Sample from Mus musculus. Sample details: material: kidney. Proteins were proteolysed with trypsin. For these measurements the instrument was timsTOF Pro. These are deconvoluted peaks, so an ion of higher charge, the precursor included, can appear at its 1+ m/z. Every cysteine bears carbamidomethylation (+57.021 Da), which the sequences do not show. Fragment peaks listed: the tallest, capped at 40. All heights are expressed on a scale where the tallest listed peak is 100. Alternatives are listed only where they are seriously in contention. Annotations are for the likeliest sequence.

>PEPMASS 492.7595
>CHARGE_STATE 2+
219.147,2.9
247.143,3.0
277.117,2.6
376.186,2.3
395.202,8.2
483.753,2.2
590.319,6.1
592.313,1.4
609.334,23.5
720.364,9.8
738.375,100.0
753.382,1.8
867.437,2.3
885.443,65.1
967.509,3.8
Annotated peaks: 395.202 y3+ +YGR, 609.334 y4+ +K[hydroxyisobutyryl], 738.375 y5+ +E, 885.443 y6+ +F, 247.143 b2+ +VF, 376.186 b3+ +E, 590.319 b4+ +K[hydroxyisobutyryl], 753.382 b5+ +Y, 592.313 y4-NH3+, 720.364 y5-H2O+, 867.437 y6-H2O+, 219.147 a2+, 483.753 prec-H2O++, 277.117 int. FE
Peptide call: VFEK[hydroxyisobutyryl]YGR (confidence 0.90)
Monoisotopic mass: 983.5076 Da
Precursor error: -3.2 ppm
Matched intensity: 98%
Bond coverage: 5 of 6
Stretches of unproven order: G6-R7